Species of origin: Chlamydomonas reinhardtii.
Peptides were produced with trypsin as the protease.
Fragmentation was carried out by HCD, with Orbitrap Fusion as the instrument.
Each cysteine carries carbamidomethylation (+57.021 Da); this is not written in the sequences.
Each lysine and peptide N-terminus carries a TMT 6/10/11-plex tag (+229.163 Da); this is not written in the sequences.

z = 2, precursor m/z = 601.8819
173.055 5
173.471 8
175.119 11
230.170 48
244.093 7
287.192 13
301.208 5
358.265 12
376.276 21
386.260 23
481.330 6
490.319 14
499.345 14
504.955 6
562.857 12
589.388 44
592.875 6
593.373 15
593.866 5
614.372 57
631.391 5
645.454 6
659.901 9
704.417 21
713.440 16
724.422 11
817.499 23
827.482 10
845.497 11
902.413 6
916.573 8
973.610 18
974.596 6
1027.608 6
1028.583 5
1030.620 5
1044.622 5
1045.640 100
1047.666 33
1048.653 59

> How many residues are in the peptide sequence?
7 residues long.

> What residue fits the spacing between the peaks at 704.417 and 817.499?
The spacing of 113.082 matches leucine or isoleucine (L/I), whose residue mass is 113.084.

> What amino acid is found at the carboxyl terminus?
Lysine [K].

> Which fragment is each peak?
cleaved tag = 230.17 | b1 = 287.19 | a2 = 358.27 | y1 = 376.28 | b2 = 386.26 | b3-H2O = 481.33 | y2 = 490.32 | b3 = 499.35 | y3 = 589.39 | prec-H2O++ = 592.88 | b4 = 614.37 | y4 = 704.42 | b5 = 713.44 | y5 = 817.50 | b6 = 827.48 | y6 = 916.57

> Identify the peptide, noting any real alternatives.
GVIDVNK, confident